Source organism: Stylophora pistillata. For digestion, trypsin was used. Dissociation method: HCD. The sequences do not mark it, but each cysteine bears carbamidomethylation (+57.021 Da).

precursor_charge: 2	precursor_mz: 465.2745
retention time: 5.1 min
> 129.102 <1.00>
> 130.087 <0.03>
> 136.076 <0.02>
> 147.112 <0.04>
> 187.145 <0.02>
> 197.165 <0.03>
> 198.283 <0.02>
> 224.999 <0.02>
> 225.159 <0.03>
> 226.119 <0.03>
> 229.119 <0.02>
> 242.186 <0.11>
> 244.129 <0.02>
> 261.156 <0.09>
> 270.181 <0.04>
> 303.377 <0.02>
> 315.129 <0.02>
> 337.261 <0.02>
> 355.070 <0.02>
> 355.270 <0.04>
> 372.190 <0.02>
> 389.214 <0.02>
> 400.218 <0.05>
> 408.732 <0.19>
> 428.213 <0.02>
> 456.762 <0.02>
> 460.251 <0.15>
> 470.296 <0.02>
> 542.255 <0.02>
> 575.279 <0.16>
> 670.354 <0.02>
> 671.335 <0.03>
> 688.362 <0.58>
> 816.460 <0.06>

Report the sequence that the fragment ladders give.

A precursor at m/z 465.2745 with charge 2+ means a neutral mass of 928.534 Da.

y ladder, read from the C-terminal end, beginning with water plus a proton (19.018):
y1 147.112: +128.094 = K
y2 261.156: +114.044 = N
y3 389.214: +128.058 = Q
y4 460.251: +71.037 = A
y5 575.279: +115.028 = D
y6 688.362: +113.083 = L/I
y7 816.460: +128.098 = K
Difference between MH+ and the last y ion: 113.08 = L/I

b series from the N-terminal end, starting value H+ (1.007):
b2 242.186: +241.179 = a gap that could be K + L/I
b3 355.270: +113.084 = L/I
b4 470.296: +115.026 = D

For the matched peptide, LKLDAQNK, the calculated mass is 928.534 Da. Note that the steps do not separate L from I.

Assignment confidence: secure, 99%
Fragment annotation:
ion	m/z
y1-H2O	129.102
y6	688.362
y7++	408.732
y5	575.279
y4	460.251
b2	242.186
y2	261.156
y7	816.460
y7-NH3++	400.218
y1	147.112
b3	355.270
y6-NH3	671.335
b2-NH3	225.159
y1-NH3	130.087
y3	389.214
y6-H2O	670.354
internal-DAQ	315.129
y3-NH3	372.190
b3-H2O	337.261
internal-LDAQ	428.213
prec-NH3++	456.762
y2-NH3	244.129
b4	470.296
internal-LD	229.119